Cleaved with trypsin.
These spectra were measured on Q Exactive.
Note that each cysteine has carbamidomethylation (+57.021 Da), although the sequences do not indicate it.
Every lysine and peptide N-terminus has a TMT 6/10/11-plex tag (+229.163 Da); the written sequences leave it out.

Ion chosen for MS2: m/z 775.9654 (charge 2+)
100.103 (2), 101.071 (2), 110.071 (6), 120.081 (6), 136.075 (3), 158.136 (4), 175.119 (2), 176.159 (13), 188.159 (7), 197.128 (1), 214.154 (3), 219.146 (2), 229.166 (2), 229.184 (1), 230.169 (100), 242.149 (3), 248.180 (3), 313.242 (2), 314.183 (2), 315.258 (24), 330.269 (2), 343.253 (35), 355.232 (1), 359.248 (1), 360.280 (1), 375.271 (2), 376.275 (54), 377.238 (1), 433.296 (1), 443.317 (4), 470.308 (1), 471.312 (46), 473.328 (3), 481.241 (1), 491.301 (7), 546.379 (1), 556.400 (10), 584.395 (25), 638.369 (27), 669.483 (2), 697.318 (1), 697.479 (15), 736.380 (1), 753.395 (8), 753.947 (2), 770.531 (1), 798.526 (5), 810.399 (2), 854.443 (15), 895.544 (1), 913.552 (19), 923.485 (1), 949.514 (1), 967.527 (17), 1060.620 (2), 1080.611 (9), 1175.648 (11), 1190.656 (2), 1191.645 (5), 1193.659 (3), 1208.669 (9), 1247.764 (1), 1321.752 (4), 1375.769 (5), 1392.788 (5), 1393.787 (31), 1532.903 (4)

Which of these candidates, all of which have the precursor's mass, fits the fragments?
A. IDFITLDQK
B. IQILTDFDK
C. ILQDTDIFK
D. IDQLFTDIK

B, sequence IQILTDFDK.

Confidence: firm, 99%
Identified fragments: 101.071 [imm Q], 120.081 [imm F], 214.154 [int. QI-CO], 230.169 [tag ion], 242.149 [int. QI], 315.258 [a1], 343.253 [b1], 355.232 [int. QIL], 359.248 [y1-NH3], 376.275 [y1], 443.317 [a2], 471.312 [b2], 491.301 [y2], 556.400 [a3], 584.395 [b3], 638.369 [y3], 669.483 [a4], 697.479 [b4], 753.395 [y4], 770.531 [a5], 798.526 [b5], 854.443 [y5], 895.544 [b6-H2O], 913.552 [b6], 949.514 [y6-H2O], 967.527 [y6], 1060.620 [b7], 1080.611 [y7], 1175.648 [b8], 1190.656 [y8-H2O], 1191.645 [y8-NH3], 1208.669 [y8]